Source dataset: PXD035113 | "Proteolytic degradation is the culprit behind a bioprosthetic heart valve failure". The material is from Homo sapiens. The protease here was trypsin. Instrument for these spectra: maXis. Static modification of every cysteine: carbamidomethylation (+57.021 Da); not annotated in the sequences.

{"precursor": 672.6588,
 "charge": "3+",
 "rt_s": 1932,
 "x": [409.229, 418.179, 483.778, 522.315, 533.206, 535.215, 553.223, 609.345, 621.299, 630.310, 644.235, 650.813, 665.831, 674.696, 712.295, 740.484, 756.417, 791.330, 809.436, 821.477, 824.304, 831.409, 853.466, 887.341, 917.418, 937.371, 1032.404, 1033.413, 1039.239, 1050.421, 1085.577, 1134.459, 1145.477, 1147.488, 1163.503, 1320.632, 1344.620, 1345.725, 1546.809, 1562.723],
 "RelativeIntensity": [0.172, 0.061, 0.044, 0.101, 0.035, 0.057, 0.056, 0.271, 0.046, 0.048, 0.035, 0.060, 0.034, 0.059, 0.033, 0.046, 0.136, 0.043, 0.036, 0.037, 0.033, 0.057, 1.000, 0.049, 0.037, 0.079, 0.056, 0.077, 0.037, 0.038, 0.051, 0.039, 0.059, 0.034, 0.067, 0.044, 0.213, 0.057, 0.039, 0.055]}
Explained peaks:
409.23 y3 +PHR
522.32 y4 +L
609.35 y5 +S
756.42 y6 +F
853.47 y7 +P
483.78 y8(2+) +L
1546.81 y12
831.41 y13(2+) +D
887.34 b7
1050.42 b8 +Y
1163.50 b9 +L
553.22 b5-18
1032.40 b8-18
1145.48 b9-18
ID: EPQDTYH[Oxidation]YLPFSLPHR 0.70